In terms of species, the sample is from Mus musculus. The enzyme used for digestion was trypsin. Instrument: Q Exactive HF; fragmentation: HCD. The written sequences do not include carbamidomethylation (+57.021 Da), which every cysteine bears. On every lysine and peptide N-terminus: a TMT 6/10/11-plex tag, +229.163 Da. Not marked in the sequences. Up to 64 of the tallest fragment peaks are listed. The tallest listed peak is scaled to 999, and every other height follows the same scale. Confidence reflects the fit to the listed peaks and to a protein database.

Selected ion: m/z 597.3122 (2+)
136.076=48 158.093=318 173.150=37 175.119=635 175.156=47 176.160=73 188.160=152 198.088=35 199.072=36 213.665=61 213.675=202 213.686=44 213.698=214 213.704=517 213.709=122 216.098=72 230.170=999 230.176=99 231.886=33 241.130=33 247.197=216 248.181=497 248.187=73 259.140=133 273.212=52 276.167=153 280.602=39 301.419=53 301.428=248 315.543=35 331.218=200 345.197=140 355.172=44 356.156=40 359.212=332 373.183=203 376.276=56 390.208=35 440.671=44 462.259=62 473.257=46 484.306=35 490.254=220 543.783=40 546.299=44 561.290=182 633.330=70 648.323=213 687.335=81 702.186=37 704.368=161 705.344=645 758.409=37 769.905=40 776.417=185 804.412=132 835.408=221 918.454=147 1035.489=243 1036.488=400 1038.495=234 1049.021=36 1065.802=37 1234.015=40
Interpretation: EMASGVNTR 0.99
Modifications: only the fixed ones | Elemental formula: C45[13C]4H85N14[15N]O17S | Monoisotopic mass: 1192.6073 Da | Error: +2.1 ppm | Matched intensity: 55% | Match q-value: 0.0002 | Source protein: V-type proton ATPase 116 kDa subunit a 1 (Atp6v0a1, Q9Z1G4) | Residues: 263-271 | Observed mass: 1192.610 Da | Order not shown by the fragments: none
Peak annotations:
whole tag 230.170
b5+ 705.344
y1+ 175.119
b1+ 359.212
y1-NH3+ 158.093
y8+ 835.408
b2+ 490.254
b4+ 648.323
y3-NH3+ 373.183
a1+ 331.218
a6+ 776.417
b3+ 561.290
y7+ 704.368
y2+ 276.167
b7+ 918.454
y2-NH3+ 259.140
b6+ 804.412
b5-H2O+ 687.335
internal-NT 216.098
y6+ 633.330
a2+ 462.259
y5+ 546.299
y3+ 390.208
internal-NT-H2O 198.088